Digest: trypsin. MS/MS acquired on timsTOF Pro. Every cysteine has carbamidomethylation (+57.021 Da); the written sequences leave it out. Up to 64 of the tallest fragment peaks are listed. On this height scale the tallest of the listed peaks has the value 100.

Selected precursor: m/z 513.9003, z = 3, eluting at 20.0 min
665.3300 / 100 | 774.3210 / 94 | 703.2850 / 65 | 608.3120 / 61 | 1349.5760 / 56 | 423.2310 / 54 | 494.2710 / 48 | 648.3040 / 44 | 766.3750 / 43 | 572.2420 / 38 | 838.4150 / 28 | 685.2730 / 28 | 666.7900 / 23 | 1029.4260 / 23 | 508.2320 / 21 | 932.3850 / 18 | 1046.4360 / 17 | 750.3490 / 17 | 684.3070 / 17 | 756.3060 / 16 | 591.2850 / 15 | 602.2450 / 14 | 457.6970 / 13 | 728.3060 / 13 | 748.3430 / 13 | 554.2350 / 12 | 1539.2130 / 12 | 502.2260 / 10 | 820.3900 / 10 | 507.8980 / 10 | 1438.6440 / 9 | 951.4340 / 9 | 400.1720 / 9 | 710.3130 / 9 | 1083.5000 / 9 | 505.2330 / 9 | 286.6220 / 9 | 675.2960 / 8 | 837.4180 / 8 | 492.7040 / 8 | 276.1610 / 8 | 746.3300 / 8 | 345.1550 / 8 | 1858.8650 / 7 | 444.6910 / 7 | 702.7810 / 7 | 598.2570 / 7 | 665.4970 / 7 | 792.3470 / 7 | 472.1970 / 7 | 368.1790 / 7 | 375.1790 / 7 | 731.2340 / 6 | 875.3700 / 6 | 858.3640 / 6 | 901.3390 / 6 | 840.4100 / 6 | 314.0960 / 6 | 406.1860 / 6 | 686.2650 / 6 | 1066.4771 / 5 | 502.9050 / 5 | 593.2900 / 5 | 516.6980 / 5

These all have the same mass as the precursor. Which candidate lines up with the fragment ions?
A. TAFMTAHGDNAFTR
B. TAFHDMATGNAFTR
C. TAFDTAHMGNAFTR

TAFHDMATGNAFTR, candidate B.

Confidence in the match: very strong
Identified fragments:
y6: 665.33
b7: 774.32
b6: 703.29
y5: 608.31
y12-H2O: 1349.58
y3: 423.23
y4: 494.27
y6-NH3: 648.30
y7: 766.38
b5: 572.24
b6-H2O: 685.27
parent-NH3^3: 508.23
b9: 932.39
b10: 1046.44
y12^2: 684.31
b7-H2O: 756.31
y5-NH3: 591.29
b9-H2O^2: 457.70
b5-H2O: 554.24
y8-NH3: 820.39
parent-H2O^3: 507.90
y13: 1438.64
y9-NH3: 951.43
y10: 1083.50
b5^2: 286.62
y12-H2O^2: 675.30
y8: 837.42
y2: 276.16
a7: 746.33
y7-NH3^2: 375.18
b8: 875.37
y10-NH3: 1066.48